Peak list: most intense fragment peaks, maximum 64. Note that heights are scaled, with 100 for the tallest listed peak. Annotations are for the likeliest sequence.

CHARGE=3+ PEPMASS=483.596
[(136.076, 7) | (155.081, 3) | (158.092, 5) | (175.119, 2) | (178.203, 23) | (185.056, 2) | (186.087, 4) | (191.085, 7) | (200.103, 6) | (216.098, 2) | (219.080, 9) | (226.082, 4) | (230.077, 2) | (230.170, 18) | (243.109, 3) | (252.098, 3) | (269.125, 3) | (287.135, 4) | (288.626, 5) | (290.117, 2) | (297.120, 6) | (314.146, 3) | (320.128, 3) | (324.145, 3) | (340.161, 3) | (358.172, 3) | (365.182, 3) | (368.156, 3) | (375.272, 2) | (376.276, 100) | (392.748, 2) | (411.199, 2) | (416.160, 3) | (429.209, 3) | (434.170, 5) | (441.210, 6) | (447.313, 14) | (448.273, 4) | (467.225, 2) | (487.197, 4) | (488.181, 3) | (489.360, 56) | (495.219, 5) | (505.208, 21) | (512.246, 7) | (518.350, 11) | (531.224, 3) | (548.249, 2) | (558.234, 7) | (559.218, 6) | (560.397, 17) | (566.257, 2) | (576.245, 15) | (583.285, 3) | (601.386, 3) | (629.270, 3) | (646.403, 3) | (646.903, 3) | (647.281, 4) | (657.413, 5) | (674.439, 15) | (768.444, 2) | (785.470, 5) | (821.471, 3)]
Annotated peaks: y1 376.276, y2 489.360, y3 560.397, y4 674.439, b2 219.080, b3 320.128, b4 434.170, b5 505.208, b6 576.245, b7 647.281, y4-NH3 657.413, y5-NH3 785.470, b2-CH4SO 155.081, b4-H2O 416.160, b5-CH4SO 441.210, b5-H2O 487.197, b5-NH3 488.181, b6-CH4SO 512.246, b6-H2O 558.234, b6-NH3 559.218, b7-CH4SO 583.285, b7-H2O 629.270, a2 191.085, a6 548.249, int. NA-CO 158.092, int. NA 186.087, int. AQ 200.103, int. TN 216.098, int. QN 243.109, int. ATN-H2O 269.125, int. ATN 287.135, int. AQN 314.146, int. ATNA 358.172, whole tag 230.170
Assignment: M[Oxidation]ATNAAAQNAIK[TMT6plex]
Reliability: near certain
Monoisotopic mass: 1447.7656 Da
Cleavages seen: 10 of 11
Observed mass: 1447.766 Da
Order taken from the database: M1-A2

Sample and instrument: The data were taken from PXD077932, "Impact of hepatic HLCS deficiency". The sample analysed here came from Mus musculus. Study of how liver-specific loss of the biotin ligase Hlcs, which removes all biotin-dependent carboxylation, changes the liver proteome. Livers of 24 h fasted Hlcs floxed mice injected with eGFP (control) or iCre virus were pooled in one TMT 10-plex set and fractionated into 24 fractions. Conditions of this sample: run type: fraction series; material: liver; genotype: Hlcs floxed; time: 24 h fasted; tmt mix: eGFP-injected control and iCre-injected Hlcs liver knockout; fraction: 9. Protease used: trypsin. Measured on Orbitrap Fusion Lumos (HCD).